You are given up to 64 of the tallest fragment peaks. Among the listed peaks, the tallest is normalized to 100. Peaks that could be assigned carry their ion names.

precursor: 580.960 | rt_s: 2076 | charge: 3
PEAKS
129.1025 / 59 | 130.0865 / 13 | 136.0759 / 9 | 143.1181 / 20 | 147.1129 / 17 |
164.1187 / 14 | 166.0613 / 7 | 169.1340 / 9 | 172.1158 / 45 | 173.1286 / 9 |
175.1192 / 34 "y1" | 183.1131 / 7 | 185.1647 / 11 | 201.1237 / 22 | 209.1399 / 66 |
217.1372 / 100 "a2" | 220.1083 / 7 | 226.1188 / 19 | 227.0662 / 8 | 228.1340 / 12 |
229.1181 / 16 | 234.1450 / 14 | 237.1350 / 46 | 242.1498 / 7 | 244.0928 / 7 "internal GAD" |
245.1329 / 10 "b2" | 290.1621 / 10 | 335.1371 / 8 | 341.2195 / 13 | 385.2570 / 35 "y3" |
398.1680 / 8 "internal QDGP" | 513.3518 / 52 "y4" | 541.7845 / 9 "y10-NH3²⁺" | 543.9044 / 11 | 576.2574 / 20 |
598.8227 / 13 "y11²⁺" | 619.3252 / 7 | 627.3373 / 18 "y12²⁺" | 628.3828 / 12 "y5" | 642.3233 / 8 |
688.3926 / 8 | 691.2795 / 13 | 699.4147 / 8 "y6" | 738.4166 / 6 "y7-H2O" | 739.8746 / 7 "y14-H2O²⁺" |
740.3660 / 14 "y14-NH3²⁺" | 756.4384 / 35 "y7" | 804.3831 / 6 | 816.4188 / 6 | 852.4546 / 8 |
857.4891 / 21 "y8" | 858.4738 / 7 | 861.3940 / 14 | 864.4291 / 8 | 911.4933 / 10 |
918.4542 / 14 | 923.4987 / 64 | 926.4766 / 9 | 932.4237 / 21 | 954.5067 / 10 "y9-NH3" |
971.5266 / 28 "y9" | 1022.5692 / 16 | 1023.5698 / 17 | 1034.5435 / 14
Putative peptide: MIQDGPQNTGADKPLR
Confidence: 99%
Other possibilities: nothing close
Mods: none
Calculated monoisotopic mass: 1739.8625 Da
Bond coverage: 11 of 15
Protein: Far upstream element-binding protein 1 (FUBP1, Q96AE4)
Location: 221-236
Organism: Homo sapiens
Order taken from the database: M1-I2, Q3-D4, P6-Q7, P14-L15

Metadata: Biological source: Homo sapiens. Sample conditions: material: colon mucosa biopsy (sigmoid); clinical group: healthy control; method: nanoLC C18, Q Exactive Plus, positive DDA, label-free. Note that fragmentation was by HCD.